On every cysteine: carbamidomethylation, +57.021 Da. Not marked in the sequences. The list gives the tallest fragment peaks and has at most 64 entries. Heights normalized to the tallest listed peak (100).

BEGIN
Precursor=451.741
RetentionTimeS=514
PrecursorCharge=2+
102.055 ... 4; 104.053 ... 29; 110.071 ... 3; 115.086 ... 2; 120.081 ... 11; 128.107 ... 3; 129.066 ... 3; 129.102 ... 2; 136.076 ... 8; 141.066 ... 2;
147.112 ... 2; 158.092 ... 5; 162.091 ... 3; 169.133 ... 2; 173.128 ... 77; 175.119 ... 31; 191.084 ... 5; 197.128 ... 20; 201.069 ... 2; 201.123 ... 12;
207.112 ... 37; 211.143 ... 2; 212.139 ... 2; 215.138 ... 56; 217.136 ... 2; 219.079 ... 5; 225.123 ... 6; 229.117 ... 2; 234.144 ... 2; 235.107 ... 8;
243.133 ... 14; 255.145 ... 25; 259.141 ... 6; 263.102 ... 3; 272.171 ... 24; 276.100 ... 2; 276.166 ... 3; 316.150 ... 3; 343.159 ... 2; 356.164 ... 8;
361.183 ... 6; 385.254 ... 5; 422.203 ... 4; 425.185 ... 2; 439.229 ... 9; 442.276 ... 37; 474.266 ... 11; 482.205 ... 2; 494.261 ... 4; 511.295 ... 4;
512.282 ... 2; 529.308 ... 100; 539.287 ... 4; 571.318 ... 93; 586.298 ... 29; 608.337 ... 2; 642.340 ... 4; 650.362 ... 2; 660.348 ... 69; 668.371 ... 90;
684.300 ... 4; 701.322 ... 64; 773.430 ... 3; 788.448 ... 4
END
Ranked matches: {"ELMSGLPR": 0.99}
PTMs: none
Elemental formula: C38H67N11O12S
Share of listed intensity explained: 44%
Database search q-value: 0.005
Observed mass: 901.467 Da
Assignments: 102.055 (a1) | 104.053 (Imm-M) | 158.092 (y1-NH3) | 175.119 (y1) | 191.084 (internal MS-CO) | 201.069 (internal MS-H2O) | 211.143 (internal LP) | 215.138 (a2) | 219.079 (internal MS) | 225.123 (b2-H2O) | 243.133 (b2) | 255.145 (y2-NH3) | 272.171 (y2) | 276.100 (internal MSG) | 356.164 (b3-H2O) | 385.254 (y3) | 442.276 (y4) | 511.295 (y5-H2O) | 512.282 (y5-NH3) | 529.308 (y5) | 642.340 (y6-H2O) | 660.348 (y6) | 773.430 (y7)

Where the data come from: Peptides were generated by digestion with trypsin. Instrument of acquisition: Orbitrap Fusion Lumos.